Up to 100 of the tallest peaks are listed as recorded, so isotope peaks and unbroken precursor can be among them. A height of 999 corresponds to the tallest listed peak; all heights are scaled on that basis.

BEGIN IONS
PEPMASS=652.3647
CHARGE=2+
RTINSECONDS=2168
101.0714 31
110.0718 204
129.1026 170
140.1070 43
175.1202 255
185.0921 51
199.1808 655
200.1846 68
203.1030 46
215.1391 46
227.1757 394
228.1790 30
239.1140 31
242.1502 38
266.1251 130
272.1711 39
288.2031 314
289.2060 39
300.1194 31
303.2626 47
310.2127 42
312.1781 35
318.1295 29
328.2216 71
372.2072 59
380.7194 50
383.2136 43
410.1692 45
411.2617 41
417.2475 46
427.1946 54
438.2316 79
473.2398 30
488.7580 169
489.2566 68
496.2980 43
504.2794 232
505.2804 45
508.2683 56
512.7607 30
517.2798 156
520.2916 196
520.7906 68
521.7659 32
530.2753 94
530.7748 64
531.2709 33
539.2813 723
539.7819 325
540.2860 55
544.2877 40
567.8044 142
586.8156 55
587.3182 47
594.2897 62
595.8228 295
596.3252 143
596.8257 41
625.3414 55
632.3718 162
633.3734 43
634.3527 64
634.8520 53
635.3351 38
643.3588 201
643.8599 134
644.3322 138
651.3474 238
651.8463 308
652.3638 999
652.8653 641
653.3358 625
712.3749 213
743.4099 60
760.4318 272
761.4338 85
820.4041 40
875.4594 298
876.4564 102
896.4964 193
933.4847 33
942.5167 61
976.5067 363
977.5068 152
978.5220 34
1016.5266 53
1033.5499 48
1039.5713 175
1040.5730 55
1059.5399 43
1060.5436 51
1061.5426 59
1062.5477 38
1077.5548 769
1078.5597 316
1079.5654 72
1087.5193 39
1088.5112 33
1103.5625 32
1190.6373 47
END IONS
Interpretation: LLTTDQKSEIR
Reliability: 0.99
Formula: C55H98N16O20; Explained intensity: 70%; Taxon: Homo sapiens; Neutral mass: 1302.715 Da
Ions assigned: [(175.1202, "y1"), (288.2031, "y2"), (417.2475, "y3"), (504.2794, "y4"), (632.3718, "y5"), (760.4318, "y6"), (380.7194, "y6++"), (875.4594, "y7"), (438.2316, "y7++"), (976.5067, "y8"), (488.7580, "y8++"), (1077.5548, "y9"), (539.2813, "y9++"), (1190.6373, "y10"), (595.8228, "y10++"), (227.1757, "b2"), (328.2216, "b3"), (1016.5266, "b9"), (743.4099, "y6-NH3"), (372.2072, "y6-NH3++"), (1059.5399, "y9-H2O"), (530.2753, "y9-H2O++"), (586.8156, "y10-H2O++"), (310.2127, "b3-H2O"), (411.2617, "b4-H2O"), (199.1808, "a2"), (643.3588, "prec-H2O++"), (652.3638, "prec++"), (185.0921, "TT-H2O internal"), (203.1030, "TT internal"), (215.1391, "LT internal"), (300.1194, "TTD-H2O internal"), (318.1295, "TTD internal"), (101.0714, "imm. Q"), (200.1846, "a2 isotope"), (228.1790, "b2 isotope"), (289.2060, "y2 isotope"), (489.2566, "y8++ isotope"), (505.2804, "y4 isotope"), (530.7748, "y9-H2O++ isotope"), (539.7819, "y9++ isotope"), (540.2860, "y9++ 2nd isotope"), (587.3182, "y10-H2O++ isotope"), (596.3252, "y10++ isotope"), (596.8257, "y10++ 2nd isotope"), (633.3734, "y5 isotope"), (643.8599, "prec-H2O++ isotope"), (652.8653, "prec++ isotope"), (761.4338, "y6 isotope"), (876.4564, "y7 isotope"), (977.5068, "y8 isotope"), (1060.5436, "y9-H2O isotope"), (1061.5426, "y9-H2O 2nd isotope"), (1062.5477, "y9-H2O 3rd isotope"), (1078.5597, "y9 isotope"), (1079.5654, "y9 2nd isotope")]

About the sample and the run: Derived from Homo sapiens. Sample details: strain: U2OS; material: cells (histone gel bands from total extract). Proteins were cut into peptides with trypsin. Instrument: Q Exactive HF (fragmentation by HCD).